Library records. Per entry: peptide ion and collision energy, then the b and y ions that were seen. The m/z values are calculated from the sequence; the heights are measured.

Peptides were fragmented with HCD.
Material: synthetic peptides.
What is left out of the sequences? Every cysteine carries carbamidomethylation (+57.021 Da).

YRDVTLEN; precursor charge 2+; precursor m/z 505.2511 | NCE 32
133.0608 100 y1
262.1034 9 y2
318.1610 2 b5++
320.1717 6 b2
374.7030 2 b6++
375.1874 1 y3
435.1987 12 b3
534.2671 11 b4
635.3148 50 b5
748.3988 70 b6
877.4414 98 b7

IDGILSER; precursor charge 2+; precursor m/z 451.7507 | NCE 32
175.1190 70 y1
229.1183 23 b2
286.1397 31 b3
304.1616 4 y2
391.1936 21 y3
399.2238 5 b4
504.2776 71 y4
617.3617 7 y5
674.3832 99 y6
789.4101 100 y7

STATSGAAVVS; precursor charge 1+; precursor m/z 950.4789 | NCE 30
189.0870 7 b2
205.1183 6 y2
260.1241 7 b3
361.1718 22 b4
448.2038 4 b5
505.2253 10 b6
576.2624 54 b7
647.2995 100 b8
746.3679 70 b9
845.4363 15 b10

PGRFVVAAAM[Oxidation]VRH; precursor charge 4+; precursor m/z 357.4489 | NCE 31
155.0815 4 b2
156.0768 100 y1
156.0949 5 b3++
156.5926 1 y2++
206.1268 7 y3++
229.6292 13 b4++
279.1634 48 b5++
279.6445 13 y4++
311.1826 28 b3
312.1779 40 y2
315.1630 40 y5++
328.6976 28 b6++
350.6816 39 y6++
364.2161 35 b7++
386.2001 26 y7++
399.7347 20 b8++
411.2463 67 y3
435.2532 2 b9++
435.7343 3 y8++
443.9118 5 y12+++
458.2510 28 b4
557.3195 75 b5
558.2817 33 y4
629.3188 39 y5
636.3557 37 b12++
656.3879 18 b6
700.3559 24 y6
727.4250 23 b7
771.3930 13 y7
798.4621 13 b8
869.4992 3 b9

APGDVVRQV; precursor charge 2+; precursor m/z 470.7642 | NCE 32
118.0863 4 y1
169.0972 11 b2
226.1186 3 b3
341.1456 4 b4
358.2085 1 y6++
402.2459 8 y3
412.2247 2 b8++
435.2456 74 y8++
501.3144 25 y4
600.3828 26 y5
715.4097 22 y6
772.4312 100 y7
869.4839 11 y8

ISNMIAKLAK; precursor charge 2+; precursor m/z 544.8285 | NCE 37
147.1128 91 y1
201.1234 55 b2
218.1499 41 y2
315.1663 47 b3
331.2340 48 y3
387.7489 6 y7++
436.2571 7 b8++
446.2068 35 b4
459.3289 41 y4
488.2864 28 y9++
530.3661 100 y5
643.4501 96 y6
758.4229 35 b7
774.4906 46 y7
888.5335 43 y8
975.5656 78 y9

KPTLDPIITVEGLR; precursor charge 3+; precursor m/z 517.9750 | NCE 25
175.1190 3 y1
287.1714 9 y5++
288.2030 2 y2
326.6869 15 b6++
337.6952 19 y6++
345.2245 30 y3
383.2289 9 b7++
394.2372 25 y7++
439.7709 12 b8++
474.2671 72 y4
490.2948 18 b9++
499.3057 2 y9++
539.8290 3 b10++
555.3137 18 b5
573.3355 44 y5
604.3503 2 b11++
652.3665 40 b6
674.3832 100 y6
765.4505 89 b7
787.4672 45 y7
878.5346 20 b8
979.5823 7 b9

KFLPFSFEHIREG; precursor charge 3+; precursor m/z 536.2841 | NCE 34
181.0951 18 y3++
276.1707 7 b2
306.1666 19 y5++
361.1830 16 y3
370.6879 3 y6++
389.2547 11 b3
444.2221 5 y7++
474.2671 19 y4
486.3075 3 b4
487.7382 14 y8++
561.2723 14 y9++
609.7988 100 y10++
611.3260 27 y5
633.3759 2 b5
666.3408 21 y11++
720.4079 3 b6
739.8750 4 y12++
740.3686 17 y6
867.4763 1 b7
887.4370 8 y7
974.4690 23 y8
1121.5375 8 y9
1218.5902 2 y10

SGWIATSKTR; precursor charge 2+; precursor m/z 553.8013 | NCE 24
145.0608 2 b2
175.1190 3 y1
276.1666 5 y2
331.1401 76 b3
332.1928 4 y6++
388.7349 19 y7++
404.2616 4 y3
416.2216 7 b8++
444.2242 17 b4
481.7745 30 y8++
491.2936 15 y4
510.2853 10 y9++
515.2612 11 b5
592.3413 45 y5
616.3090 3 b6
663.3784 100 y6
776.4625 43 y7
932.4836 2 b9
962.5418 2 y8

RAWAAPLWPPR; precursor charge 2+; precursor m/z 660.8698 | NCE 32
175.1190 59 y1
272.1717 17 y2
369.2245 44 y3
555.3038 10 y4
556.2991 27 b5
765.4406 38 y6
766.4359 56 b7
836.4777 22 y7
907.5148 30 y8
952.5152 100 b8
1093.5941 27 y9
1146.6207 9 b10
1164.6312 48 y10

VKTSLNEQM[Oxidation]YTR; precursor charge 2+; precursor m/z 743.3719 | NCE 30
175.1190 10 y1
228.1707 60 b2
276.1666 7 y2
329.2183 18 b3
416.2504 2 b4
439.2299 8 y3
529.3344 8 b5
535.7504 2 y8++
586.2654 7 y4
629.7902 2 y10++
643.3774 3 b6
693.8377 48 y11++
714.3239 14 y5
772.4199 2 b7
843.3665 19 y6
957.4095 44 y7
1047.5139 2 b9
1070.4935 17 y8
1157.5255 39 y9
1210.5773 2 b10
1258.5732 100 y10

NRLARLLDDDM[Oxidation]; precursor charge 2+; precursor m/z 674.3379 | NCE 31
166.0532 5 y1
271.1513 4 b2
281.0802 4 y2
306.1904 2 b5++
396.1071 2 y3
419.2745 5 b7++
455.2725 2 b4
476.7880 58 b8++
511.1341 2 y4
534.3015 79 b9++
591.8149 100 b10++
611.3736 1 b5
624.2181 2 y5
737.3022 1 y6
964.4404 1 y8
1077.5245 3 y9

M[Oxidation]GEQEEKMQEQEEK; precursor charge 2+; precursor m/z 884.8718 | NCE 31
147.1128 50 y1
205.0641 25 b2
276.1554 100 y2
334.1067 42 b3
405.1980 67 y3
533.2566 58 y4
662.2991 33 y5
682.7765 25 b11++
718.3221 25 y11++
720.2505 25 b6
790.3577 58 y6
921.3982 25 y7
1049.4932 33 y8
1178.5358 33 y9
1236.4871 25 b10
1307.5784 25 y10
1435.6370 33 y11